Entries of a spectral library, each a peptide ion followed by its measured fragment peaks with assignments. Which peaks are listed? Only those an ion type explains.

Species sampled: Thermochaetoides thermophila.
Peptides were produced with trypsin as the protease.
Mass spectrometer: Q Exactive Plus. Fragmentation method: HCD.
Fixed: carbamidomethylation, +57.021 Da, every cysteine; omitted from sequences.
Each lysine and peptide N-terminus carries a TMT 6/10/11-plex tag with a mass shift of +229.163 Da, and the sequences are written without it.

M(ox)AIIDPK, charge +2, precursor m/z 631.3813
599.383 [100] = parent-CH4SO(2+);
473.327 [87] = y_2;
725.439 [52] = b_5-CH4SO;
230.170 [20] = intact tag;
789.437 [19] = b_5;
376.275 [13] = y_1;
497.327 [7] = b_3-CH4SO;
588.354 [4] = y_3;
701.443 [4] = y_4;
561.326 [4] = b_3;
885.561 [3] = y_6;
384.243 [3] = b_2-CH4SO;
377.204 [3] = b_1;
610.413 [3] = b_4-CH4SO;
448.241 [2] = b_2;
814.523 [2] = y_5;
868.479 [1] = b_6-H2O
Match probability: 0.99

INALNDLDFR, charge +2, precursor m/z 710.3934
322.186 [100] = y_2;
1098.597 [43] = b_8;
230.170 [29] = intact tag;
870.487 [28] = b_6;
175.118 [16] = y_1;
550.297 [16] = y_4;
528.333 [14] = b_3;
1077.530 [12] = y_9;
641.417 [12] = b_4;
343.253 [11] = b_1;
457.296 [11] = b_2;
315.258 [10] = a_1;
120.080 [8] = imm. F;
305.160 [8] = y_2-NH3;
701.882 [6] = parent-NH3(2+);
755.460 [6] = b_5;
1081.571 [5] = b_8-NH3;
500.338 [5] = a_3;
158.092 [4] = y_1-NH3;
963.484 [4] = y_8;
983.570 [4] = b_7;
892.454 [3] = y_7;
853.460 [3] = b_6-NH3;
779.366 [2] = y_6;
613.423 [2] = a_4;
420.186 [2] = y_3-NH3;
230.076 [2] = internal ND;
1060.502 [2] = y_9-NH3;
112.087 [2] = imm. R-NH3
Match probability: 0.99

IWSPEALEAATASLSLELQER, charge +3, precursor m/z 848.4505
913.497 [100] = b_6;
874.461 [71] = y_7;
1074.576 [65] = y_9;
842.460 [45] = b_5;
1145.613 [36] = y_10;
1026.580 [35] = b_7;
1246.662 [31] = y_11;
987.545 [29] = y_8;
1155.621 [29] = b_8;
616.365 [27] = b_3;
787.431 [23] = y_6;
674.346 [22] = y_5;
545.303 [21] = y_4;
1317.699 [16] = y_12;
243.133 [15] = internal LE;
1226.654 [14] = b_9;
175.119 [13] = y_1;
1297.696 [11] = b_10;
432.218 [9] = y_3;
314.171 [8] = internal EAL;
1388.744 [8] = y_13;
529.333 [7] = b_2;
598.352 [7] = b_3-H2O;
173.092 [7] = internal AT;
1299.689 [6] = y_12-H2O;
304.161 [6] = y_2;
185.128 [5] = internal AL;
885.503 [5] = a_6;
227.102 [5] = internal PE;
540.265 [5] = internal PEALE;
230.169 [5] = intact tag;
343.254 [5] = b_1;
102.054 [4] = imm. E;
1370.724 [4] = y_13-H2O;
201.086 [4] = internal EA;
1517.775 [4] = y_14;
1008.570 [3] = b_7-H2O;
298.139 [3] = internal PEA
Match probability: 0.90

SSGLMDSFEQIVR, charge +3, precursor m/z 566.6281
574.338 [100] = b_4;
644.371 [50] = y_5;
461.254 [38] = b_3;
820.406 [32] = b_6;
120.080 [31] = imm. F;
993.498 [30] = y_8;
515.329 [29] = y_4;
878.472 [26] = y_7;
791.440 [25] = y_6;
546.344 [24] = a_4;
104.053 [22] = imm. M;
705.379 [21] = b_5;
175.118 [18] = y_1;
907.438 [17] = b_7;
889.427 [16] = b_7-H2O;
387.270 [12] = y_3;
274.187 [11] = y_2;
247.074 [8] = internal MD;
626.361 [7] = y_5-H2O;
207.112 [7] = internal SF-CO;
975.487 [6] = y_8-H2O;
498.301 [5] = y_4-NH3;
230.170 [4] = intact tag;
277.117 [4] = internal FE;
257.160 [3] = y_2-NH3;
1124.537 [3] = y_9;
627.350 [3] = y_5-NH3;
258.108 [3] = internal EQ;
677.385 [3] = a_5;
404.233 [3] = b_2;
240.097 [3] = internal EQ-H2O;
235.107 [3] = internal SF;
249.122 [3] = internal FE-CO;
497.318 [2] = y_4-H2O;
175.071 [2] = internal DS-CO;
203.066 [2] = internal DS;
1054.507 [2] = b_8;
317.201 [2] = b_1;
860.463 [2] = y_7-H2O;
405.175 [2] = internal FEQ;
1183.547 [2] = b_9;
433.260 [2] = a_3;
353.182 [2] = internal EQI-H2O;
219.079 [2] = internal MD-CO;
861.450 [2] = y_7-NH3;
158.092 [2] = y_1-NH3;
1036.493 [1] = b_8-H2O;
185.055 [1] = internal DS-H2O;
774.414 [1] = y_6-NH3;
1106.531 [1] = y_9-H2O;
371.192 [1] = internal EQI;
370.244 [1] = y_3-NH3
Match probability: 0.99

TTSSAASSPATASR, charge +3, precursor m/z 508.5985
602.324 [100] = y_6;
677.365 [71] = b_5;
606.328 [42] = b_4;
748.402 [32] = b_6;
776.388 [31] = y_8;
301.665 [29] = y_6(2+);
588.318 [29] = b_4-H2O;
505.272 [27] = y_5;
434.235 [24] = y_4;
817.424 [24] = b_7-H2O;
689.356 [21] = y_7;
835.435 [13] = b_7;
175.118 [11] = y_1;
649.371 [11] = a_5;
847.426 [9] = y_9;
519.297 [9] = b_3;
659.353 [9] = b_5-H2O;
904.454 [7] = b_8-H2O;
141.102 [6] = internal PA-CO;
169.097 [6] = internal PA;
292.660 [6] = y_6-H2O(2+);
333.187 [5] = y_3;
922.469 [5] = b_8;
578.334 [5] = a_4;
585.296 [4] = y_6-NH3;
230.169 [4] = intact tag;
432.264 [4] = b_2;
501.288 [4] = b_3-H2O;
584.312 [4] = y_6-H2O;
487.257 [4] = y_5-H2O;
141.065 [3] = internal SA-H2O;
720.407 [3] = a_6;
270.144 [3] = internal PAT;
245.123 [3] = y_2-NH3;
331.217 [3] = b_1;
345.181 [3] = y_7(2+);
894.468 [3] = a_8;
159.076 [3] = internal SA;
185.091 [3] = internal SP;
758.377 [3] = y_8-H2O
Match probability: 0.99

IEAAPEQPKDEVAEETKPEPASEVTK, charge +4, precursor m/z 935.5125
927.168 [100] = b_19(3+);
960.556 [99] = y_7;
851.804 [99] = b_17(3+);
924.512 [95] = y_19(3+);
931.515 [93] = parent-NH3(4+) isotope;
931.263 [89] = parent-NH3(4+);
230.169 [80] = intact tag;
1186.647 [75] = y_9;
614.369 [66] = b_4;
983.532 [49] = b_14(2+);
1042.562 [48] = y_22(3+);
931.013 [48] = parent-H2O(4+);
769.935 [44] = b_10(2+) isotope;
769.434 [41] = b_10(2+);
1132.936 [40] = y_25(3+);
968.522 [39] = b_7;
1101.595 [36] = y_16(2+);
343.253 [36] = b_1;
792.464 [35] = y_5;
840.467 [34] = b_6;
967.198 [32] = y_20(3+);
477.321 [28] = y_2;
822.985 [28] = y_11(2+);
472.299 [27] = b_2;
543.333 [27] = b_3;
883.488 [26] = b_12(2+);
987.541 [26] = y_14(2+);
833.958 [24] = b_11(2+);
376.274 [24] = y_1;
1037.573 [23] = y_15(2+) isotope;
887.501 [20] = y_12(2+);
1386.265 [19] = y_19(2+);
1048.048 [19] = b_15(2+);
711.921 [19] = b_9(2+);
576.389 [19] = y_3;
1277.198 [18] = b_17(2+);
1159.102 [17] = y_17(2+);
1055.222 [16] = b_23(3+);
952.022 [16] = y_13(2+);
1037.075 [16] = y_15(2+)
Match probability: 0.99